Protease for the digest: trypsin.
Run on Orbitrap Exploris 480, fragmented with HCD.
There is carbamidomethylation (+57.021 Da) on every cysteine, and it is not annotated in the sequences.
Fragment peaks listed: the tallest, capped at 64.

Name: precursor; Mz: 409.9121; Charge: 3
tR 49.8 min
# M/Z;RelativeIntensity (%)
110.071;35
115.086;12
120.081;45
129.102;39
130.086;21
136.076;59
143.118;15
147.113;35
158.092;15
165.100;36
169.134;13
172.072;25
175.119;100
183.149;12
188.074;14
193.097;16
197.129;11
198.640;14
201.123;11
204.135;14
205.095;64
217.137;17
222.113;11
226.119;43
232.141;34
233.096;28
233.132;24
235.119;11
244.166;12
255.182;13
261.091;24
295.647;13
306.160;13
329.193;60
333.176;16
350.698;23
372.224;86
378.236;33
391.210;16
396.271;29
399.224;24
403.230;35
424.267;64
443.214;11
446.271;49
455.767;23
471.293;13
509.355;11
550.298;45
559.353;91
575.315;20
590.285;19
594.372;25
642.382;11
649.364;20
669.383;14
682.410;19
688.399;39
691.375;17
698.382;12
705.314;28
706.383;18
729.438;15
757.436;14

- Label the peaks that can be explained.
  147.113 [y1 +K], 372.224 [y3 +PQ], 471.293 [y4 +V], 691.375 [y6 +GY], 424.267 [b4], 594.372 [b6 +IG], 757.436 [b7 +Y], 129.102 [y1-18], 130.086 [y1-17], 396.271 [a4], 729.438 [a7], 136.076 [imm(Y)]

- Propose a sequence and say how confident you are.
  GRPLIGYVPQK
Probability: 99%

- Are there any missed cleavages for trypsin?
  None present.

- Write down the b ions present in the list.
  b4, b6 and b7.